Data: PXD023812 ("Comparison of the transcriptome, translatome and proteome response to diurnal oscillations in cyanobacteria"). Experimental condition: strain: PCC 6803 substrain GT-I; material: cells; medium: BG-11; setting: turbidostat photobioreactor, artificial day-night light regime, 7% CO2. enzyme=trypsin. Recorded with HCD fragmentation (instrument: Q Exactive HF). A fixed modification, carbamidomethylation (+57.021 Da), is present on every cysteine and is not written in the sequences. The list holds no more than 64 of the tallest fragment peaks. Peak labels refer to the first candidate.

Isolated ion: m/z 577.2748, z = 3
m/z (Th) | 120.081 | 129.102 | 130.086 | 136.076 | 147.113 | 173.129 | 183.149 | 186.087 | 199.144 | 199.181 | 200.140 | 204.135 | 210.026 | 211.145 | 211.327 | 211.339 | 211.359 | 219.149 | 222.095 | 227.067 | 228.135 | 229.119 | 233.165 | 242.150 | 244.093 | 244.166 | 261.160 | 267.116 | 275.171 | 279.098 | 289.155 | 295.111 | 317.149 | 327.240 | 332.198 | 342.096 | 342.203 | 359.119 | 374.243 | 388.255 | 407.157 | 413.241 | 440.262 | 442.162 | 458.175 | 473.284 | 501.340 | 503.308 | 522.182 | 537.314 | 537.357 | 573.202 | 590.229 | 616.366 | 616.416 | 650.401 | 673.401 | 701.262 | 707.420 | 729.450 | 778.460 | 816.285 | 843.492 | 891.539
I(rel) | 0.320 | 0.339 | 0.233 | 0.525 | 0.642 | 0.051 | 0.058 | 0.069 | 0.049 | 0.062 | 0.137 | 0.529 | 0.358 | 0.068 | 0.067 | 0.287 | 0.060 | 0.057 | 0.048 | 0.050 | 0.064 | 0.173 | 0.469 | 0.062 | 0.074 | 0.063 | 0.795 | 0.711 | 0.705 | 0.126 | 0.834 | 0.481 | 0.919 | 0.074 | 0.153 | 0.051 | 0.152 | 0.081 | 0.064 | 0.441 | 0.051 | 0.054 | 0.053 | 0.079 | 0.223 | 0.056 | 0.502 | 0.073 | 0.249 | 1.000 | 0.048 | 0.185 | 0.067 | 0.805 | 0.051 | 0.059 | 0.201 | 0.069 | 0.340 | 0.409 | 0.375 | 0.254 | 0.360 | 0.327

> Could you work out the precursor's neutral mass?
That works out to 1728.803 Da: (m/z − 1.00728) × 3.

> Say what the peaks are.
ion	m/z
y1	147.11
y2	204.14
y3	275.17
y4	388.26
y5	501.34
y6	616.37
y7	729.45
y8	843.49
b2	295.11
b3	458.18
b4	573.20
b5	701.26
b6	816.29
y1-18	129.10
y1-17	130.09
y8-18^2+	413.24
a2	267.12
int(AN)	186.09
int(NL-28)	200.14
int(NL)	228.14
int(LD)	229.12
int(LAG)	242.15
int(DQ)	244.09
int(YD)	279.10
int(LDL)	342.20
int(DQD)	359.12
int(YDQ)	407.16
int(YYD)	442.16
int(YDQD)	522.18
imm(Y)	136.08

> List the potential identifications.
* MYYDQDANLDLLAGK (confidence 99%)

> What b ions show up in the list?
b2, b3, b4, b5 and b6.

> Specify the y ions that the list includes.
y1, y2, y3, y4, y5, y6, y7 and y8.

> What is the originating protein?
Ketol-acid reductoisomerase (NADP(+)) (ilvC, P29107), residues 4 to 18.

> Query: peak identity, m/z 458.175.
The peak at m/z 458.175 is assigned to b3, which represents the first 3 residues (MYY), charge 1+.